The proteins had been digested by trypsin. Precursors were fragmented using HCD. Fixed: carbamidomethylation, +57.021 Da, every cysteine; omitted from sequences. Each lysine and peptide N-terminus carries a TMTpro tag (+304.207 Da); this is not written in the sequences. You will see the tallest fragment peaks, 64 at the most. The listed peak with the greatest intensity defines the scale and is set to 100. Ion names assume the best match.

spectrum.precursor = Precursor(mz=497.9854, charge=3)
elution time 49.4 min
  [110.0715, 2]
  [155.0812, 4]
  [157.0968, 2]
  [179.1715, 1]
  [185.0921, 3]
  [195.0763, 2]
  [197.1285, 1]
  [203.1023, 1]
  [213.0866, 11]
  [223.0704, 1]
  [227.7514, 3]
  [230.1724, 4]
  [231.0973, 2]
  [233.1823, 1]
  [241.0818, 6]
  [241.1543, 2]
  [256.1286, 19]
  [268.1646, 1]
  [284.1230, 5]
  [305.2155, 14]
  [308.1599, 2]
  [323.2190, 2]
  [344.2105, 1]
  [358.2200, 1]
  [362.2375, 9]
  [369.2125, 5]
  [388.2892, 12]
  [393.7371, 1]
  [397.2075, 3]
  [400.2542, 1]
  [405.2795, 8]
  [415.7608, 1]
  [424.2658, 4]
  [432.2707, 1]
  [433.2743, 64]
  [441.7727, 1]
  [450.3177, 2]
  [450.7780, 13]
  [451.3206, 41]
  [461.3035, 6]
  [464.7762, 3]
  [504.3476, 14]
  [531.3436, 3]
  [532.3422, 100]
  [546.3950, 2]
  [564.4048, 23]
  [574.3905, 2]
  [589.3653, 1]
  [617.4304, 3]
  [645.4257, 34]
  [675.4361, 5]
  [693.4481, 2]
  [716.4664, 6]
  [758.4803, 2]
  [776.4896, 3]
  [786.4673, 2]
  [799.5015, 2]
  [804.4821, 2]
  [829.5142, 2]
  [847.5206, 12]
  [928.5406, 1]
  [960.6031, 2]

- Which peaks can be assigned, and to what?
  155.08 internal AT[-18.0106] | 185.09 internal T[-18.0106]E-CO | 195.08 internal T[-18.0106]E-H2O | 213.09 internal T[-18.0106]E | 268.16 internal IAT[-18.0106] | 284.12 internal AT[-18.0106]E | 305.22 whole tag | 362.24 b1 | 397.21 internal IAT[-18.0106]E | 405.28 a2 | 424.27 y5 2+ | 433.27 b2 | 451.32 y1 | 504.35 a3 | 532.34 b3 | 546.40 y2-H2O | 564.40 y2 | 617.43 a4 | 645.43 b4 | 675.44 y3-H2O | 693.45 y3 | 716.47 b5 | 758.48 y4-H2O | 776.49 y4 | 799.50 b6 | 829.51 y5-H2O | 847.52 y5 | 928.54 b7 | 960.60 y6

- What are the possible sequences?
    GAVIAT[-18.0106]ELK [very likely, 90%]

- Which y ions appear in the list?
  y1, y2, y3, y4, y5 and y6.

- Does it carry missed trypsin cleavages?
  None.

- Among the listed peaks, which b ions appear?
  b1, b2, b3, b4, b5, b6 and b7.

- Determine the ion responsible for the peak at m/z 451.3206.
  That's y1 at m/z 451.3206, in other words the last residue (K), charge 1+.